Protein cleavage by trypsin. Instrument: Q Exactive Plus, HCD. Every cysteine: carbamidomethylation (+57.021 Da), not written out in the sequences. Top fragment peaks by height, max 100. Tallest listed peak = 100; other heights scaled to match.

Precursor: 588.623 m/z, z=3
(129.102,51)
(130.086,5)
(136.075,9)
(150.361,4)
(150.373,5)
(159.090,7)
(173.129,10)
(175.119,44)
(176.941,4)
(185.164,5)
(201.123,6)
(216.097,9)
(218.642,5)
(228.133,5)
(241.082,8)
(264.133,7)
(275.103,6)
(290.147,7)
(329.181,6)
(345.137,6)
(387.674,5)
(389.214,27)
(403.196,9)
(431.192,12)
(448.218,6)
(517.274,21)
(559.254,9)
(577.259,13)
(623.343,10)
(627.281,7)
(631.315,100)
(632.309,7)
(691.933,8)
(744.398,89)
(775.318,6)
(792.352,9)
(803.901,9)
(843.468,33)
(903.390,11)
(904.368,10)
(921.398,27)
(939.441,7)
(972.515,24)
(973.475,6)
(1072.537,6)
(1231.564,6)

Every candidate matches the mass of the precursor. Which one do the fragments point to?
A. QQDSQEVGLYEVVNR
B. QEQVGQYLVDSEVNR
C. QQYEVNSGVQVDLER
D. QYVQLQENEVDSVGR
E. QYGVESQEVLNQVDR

E, sequence QYGVESQEVLNQVDR. Matched b and y ions stand at 1 for A, 2 for B, 1 for C, 1 for D and 12 for E.

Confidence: 0.99
Peak identities: immonium Y = 136.075, y1 = 175.119, int. SQ = 216.097, int. LN = 228.133, a2 = 264.133, b2-NH3 = 275.103, y2 = 290.147, int. ESQ = 345.137, y3 = 389.214, b4-NH3 = 431.192, b4 = 448.218, y4 = 517.274, b5-H2O = 559.254, b5 = 577.259, y5 = 631.315, y6 = 744.398, b7-NH3 = 775.318, b7 = 792.352, y7 = 843.468, b8-H2O = 903.390, b8-NH3 = 904.368, b8 = 921.398, y8 = 972.515